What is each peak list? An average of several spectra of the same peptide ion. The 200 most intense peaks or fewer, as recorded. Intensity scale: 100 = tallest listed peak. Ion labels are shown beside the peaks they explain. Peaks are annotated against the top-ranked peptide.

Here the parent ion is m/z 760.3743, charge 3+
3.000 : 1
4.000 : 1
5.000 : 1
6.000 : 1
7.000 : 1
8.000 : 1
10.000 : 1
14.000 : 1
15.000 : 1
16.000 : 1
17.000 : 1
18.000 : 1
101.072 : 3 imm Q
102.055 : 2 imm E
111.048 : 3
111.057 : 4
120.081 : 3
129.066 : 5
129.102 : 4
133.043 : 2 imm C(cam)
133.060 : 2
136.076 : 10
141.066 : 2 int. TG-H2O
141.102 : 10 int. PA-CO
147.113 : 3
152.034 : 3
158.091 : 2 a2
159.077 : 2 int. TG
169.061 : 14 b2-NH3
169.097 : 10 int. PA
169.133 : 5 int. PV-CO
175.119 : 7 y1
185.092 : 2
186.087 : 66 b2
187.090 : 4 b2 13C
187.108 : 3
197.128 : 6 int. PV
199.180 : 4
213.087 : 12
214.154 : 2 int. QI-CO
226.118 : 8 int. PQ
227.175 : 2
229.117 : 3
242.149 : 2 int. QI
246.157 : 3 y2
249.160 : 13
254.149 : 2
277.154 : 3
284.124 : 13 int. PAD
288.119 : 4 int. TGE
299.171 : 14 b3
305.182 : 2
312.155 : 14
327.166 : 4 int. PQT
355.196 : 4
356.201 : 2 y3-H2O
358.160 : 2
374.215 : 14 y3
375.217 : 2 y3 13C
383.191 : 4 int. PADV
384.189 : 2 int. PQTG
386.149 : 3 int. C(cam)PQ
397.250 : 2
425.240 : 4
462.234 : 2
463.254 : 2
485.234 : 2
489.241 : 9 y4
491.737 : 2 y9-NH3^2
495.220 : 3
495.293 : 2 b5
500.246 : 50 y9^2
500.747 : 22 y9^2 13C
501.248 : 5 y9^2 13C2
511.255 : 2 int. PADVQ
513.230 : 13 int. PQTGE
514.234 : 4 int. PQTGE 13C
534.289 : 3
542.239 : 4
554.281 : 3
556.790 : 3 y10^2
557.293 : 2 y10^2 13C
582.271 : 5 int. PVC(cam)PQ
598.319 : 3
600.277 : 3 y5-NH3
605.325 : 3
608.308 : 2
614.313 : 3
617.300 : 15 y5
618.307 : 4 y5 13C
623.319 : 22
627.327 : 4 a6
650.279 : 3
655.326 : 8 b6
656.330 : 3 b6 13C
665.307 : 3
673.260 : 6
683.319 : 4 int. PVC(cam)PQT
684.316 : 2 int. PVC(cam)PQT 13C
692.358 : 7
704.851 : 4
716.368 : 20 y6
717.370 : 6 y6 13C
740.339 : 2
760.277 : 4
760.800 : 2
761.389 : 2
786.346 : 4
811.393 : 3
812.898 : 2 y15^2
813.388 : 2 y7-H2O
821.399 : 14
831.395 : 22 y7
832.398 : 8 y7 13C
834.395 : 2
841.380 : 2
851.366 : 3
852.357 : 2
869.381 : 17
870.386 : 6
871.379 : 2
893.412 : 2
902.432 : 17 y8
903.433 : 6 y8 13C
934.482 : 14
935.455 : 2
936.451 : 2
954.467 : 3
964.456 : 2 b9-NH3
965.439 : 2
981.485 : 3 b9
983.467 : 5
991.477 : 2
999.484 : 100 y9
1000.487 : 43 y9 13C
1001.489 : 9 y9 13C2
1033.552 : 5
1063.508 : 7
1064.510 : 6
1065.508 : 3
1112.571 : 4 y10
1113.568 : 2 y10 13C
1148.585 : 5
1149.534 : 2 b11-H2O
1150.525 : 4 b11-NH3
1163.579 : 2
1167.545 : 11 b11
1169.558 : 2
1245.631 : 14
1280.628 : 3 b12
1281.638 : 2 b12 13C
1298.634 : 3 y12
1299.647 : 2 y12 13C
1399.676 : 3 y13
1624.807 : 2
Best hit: GQIPVC(cam)PQTGEIPADVQDQAR, 0.99
PTMs: carbamidomethylation on C6; Formula: C95H155N29O34S; Calculated monoisotopic mass: 2278.1012 Da; Source protein: Putative reactive intermediate deaminase TdcF (tdcF, P0AGL2); Protein's organism: Escherichia coli

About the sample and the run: The sample under study is from Escherichia coli. The technique used to fragment the peptides was HCD.